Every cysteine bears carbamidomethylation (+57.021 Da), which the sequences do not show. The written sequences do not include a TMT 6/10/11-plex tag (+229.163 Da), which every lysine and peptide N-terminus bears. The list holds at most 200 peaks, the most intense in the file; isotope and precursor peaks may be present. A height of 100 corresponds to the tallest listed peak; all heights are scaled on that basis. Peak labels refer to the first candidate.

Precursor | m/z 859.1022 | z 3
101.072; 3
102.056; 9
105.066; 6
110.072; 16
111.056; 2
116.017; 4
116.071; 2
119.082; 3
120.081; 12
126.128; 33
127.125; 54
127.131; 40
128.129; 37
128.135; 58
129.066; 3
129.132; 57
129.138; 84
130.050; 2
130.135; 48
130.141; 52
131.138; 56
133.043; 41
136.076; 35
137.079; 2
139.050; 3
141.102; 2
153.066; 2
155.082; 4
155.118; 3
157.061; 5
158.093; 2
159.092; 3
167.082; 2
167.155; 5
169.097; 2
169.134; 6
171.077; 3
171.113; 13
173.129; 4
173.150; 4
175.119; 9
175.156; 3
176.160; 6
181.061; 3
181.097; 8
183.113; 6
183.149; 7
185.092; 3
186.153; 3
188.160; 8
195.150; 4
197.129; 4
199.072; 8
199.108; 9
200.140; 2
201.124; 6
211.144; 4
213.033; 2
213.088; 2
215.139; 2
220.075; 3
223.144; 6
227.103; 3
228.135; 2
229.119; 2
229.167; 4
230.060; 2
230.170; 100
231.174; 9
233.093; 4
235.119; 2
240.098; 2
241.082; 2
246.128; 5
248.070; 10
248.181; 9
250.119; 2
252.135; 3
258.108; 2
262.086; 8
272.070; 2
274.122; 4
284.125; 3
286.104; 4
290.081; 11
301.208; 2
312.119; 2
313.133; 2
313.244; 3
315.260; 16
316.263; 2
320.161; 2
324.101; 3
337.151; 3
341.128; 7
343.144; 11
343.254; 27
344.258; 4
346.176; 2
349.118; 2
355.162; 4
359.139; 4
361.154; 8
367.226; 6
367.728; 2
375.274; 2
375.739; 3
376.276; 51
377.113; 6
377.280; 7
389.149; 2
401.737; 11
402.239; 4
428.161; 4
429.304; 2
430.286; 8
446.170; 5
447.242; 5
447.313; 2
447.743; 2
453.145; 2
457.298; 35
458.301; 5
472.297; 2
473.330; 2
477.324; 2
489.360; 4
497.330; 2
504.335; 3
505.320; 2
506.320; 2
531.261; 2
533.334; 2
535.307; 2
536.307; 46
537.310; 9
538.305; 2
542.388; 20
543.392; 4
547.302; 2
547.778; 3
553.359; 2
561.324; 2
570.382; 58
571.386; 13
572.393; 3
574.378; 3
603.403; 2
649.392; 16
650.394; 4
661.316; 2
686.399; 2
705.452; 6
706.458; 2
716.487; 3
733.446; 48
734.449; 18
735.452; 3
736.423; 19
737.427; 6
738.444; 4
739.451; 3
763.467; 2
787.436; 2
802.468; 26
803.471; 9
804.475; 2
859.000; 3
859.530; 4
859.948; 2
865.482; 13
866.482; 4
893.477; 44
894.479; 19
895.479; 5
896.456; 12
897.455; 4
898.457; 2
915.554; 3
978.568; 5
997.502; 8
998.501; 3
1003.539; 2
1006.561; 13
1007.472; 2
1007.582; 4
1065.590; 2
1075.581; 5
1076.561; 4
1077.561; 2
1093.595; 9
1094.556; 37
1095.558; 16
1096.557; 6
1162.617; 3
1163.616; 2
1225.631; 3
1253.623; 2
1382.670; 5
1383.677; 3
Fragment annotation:
- 376.28: y1 +K
- 536.31: y2 +C
- 649.39: y3 +L
- 736.42: y4 +S
- 896.46: y5 +C
- 997.50: y6 +T
- 1094.56: y7 +P
- 547.78: y7^2
- 343.25: b1 +I
- 457.30: b2 +N
- 570.38: b3 +I
- 733.45: b4 +Y
- 893.48: b5 +C
- 1006.56: b6 +L
- 1093.60: b7 +S
- 1253.62: b8 +C
- 1382.67: b9 +E
- 553.36: b3-17
- 1075.58: b7-18
- 1076.56: b7-17
- 315.26: a1
- 429.30: a2
- 542.39: a3
- 705.45: a4
- 865.48: a5
- 978.57: a6
- 1225.63: a8
- 169.13: VP-28 internal
- 171.11: PT-28 internal
- 173.13: LS-28 internal
- 181.10: PT-18 internal
- 183.11: LS-18 internal
- 197.13: VP internal
- 199.11: PT internal
- 200.14: NI-28 internal
- 201.12: LS internal
- 220.08: SC-28 internal
- 228.14: NI internal
- 229.12: EV internal
- 230.06: SC-18 internal
- 246.13: CL-28 internal
- 248.07: SC internal
- 262.09: TC internal
- 272.07: CE-18 internal
- 274.12: CL internal
- 290.08: CE internal
- 324.10: YC internal
- 341.13: PTC-18 internal
- 343.14: CLS-18 internal
- 349.12: TCS internal
- 359.14: PTC internal
- 361.15: CLS internal
- 377.11: SCE internal
- 389.15: CEV internal
- 446.17: PTCS internal
- 102.06: immonium E
- 133.04: immonium C(cam)
- 136.08: immonium Y
- 230.17: intact tag
- 126.13: tag reporter
- 127.13: tag reporter
- 127.13: tag reporter
- 128.13: tag reporter
- 128.14: tag reporter
- 129.13: tag reporter
- 129.14: tag reporter
- 130.14: tag reporter
- 130.14: tag reporter
- 131.14: tag reporter
- 137.08: immonium Y isotope
- 231.17: intact tag isotope
- 316.26: a1 isotope
- 344.26: b1 isotope
- 377.28: y1 isotope
- 458.30: b2 isotope
- 537.31: y2 isotope
- 543.39: a3 isotope
- 571.39: b3 isotope
- 572.39: b3 2nd isotope
- 650.39: y3 isotope
- 706.46: a4 isotope
- 734.45: b4 isotope
- 735.45: b4 2nd isotope
- 737.43: y4 isotope
- 866.48: a5 isotope
- 894.48: b5 isotope
- 895.48: b5 2nd isotope
- 897.46: y5 isotope
- 898.46: y5 2nd isotope
- 998.50: y6 isotope
- 1077.56: b7-17 isotope
- 1095.56: y7 isotope
- 1096.56: y7 2nd isotope
- 1383.68: b9 isotope
Top candidate: INIYCLSCEVPTCSLCK [high, 99%]
Elemental formula: C104[13C]8H185N25[15N]2O33S4
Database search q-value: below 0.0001
Protein: Tripartite motif-containing protein 54 (Trim54, Q9ERP3)
Species: Mus musculus
Measured neutral mass: 2574.285 Da
Order not fixed by the main ion series: none

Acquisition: The sample was prepared from Mus musculus. Sample conditions: material: skeletal muscle. Cleavage enzyme: trypsin. Acquired on Q Exactive HF.